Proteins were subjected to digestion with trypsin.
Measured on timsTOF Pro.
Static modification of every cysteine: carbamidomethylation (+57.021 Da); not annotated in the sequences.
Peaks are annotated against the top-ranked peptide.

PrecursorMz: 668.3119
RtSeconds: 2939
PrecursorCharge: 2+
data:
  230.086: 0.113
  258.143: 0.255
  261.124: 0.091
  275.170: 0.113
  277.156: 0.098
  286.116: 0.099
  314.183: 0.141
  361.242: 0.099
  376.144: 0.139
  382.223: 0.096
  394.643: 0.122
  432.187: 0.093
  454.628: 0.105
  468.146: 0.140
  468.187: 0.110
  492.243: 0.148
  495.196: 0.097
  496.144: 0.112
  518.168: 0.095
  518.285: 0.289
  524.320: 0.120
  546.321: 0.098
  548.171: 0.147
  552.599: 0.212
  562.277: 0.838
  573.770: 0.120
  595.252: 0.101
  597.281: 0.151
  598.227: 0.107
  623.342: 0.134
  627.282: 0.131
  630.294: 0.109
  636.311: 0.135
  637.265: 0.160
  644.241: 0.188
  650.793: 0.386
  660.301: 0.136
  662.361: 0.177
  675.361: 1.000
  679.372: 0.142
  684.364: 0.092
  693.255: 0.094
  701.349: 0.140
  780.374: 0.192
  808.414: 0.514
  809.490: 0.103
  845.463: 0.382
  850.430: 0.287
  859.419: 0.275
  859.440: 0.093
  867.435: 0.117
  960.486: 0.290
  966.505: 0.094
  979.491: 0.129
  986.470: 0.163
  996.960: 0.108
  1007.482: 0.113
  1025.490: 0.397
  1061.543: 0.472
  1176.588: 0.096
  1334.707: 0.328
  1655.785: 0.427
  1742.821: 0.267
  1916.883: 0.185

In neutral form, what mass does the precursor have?
The m/z less the proton mass (1.00728), all multiplied by 2, is 1334.609 Da.

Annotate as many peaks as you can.
b(5) at 548.171; y(5) at 562.277; b(6)-NH3 at 644.241; y(6) at 675.361; y(8) at 845.463; y(9) at 960.486; y(10) at 1061.543

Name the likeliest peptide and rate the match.
CNTDGLLGAVCR (very high)

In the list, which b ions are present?
b5.

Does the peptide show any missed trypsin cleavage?
Zero missed sites.

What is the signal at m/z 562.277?
m/z 562.277, ion y(5), the last 5 residues (GAVCR), charge 1+.

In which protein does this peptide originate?
Complement component C9 (c9, A0A8C9X220, Sander lucioperca), residues 606 to 617.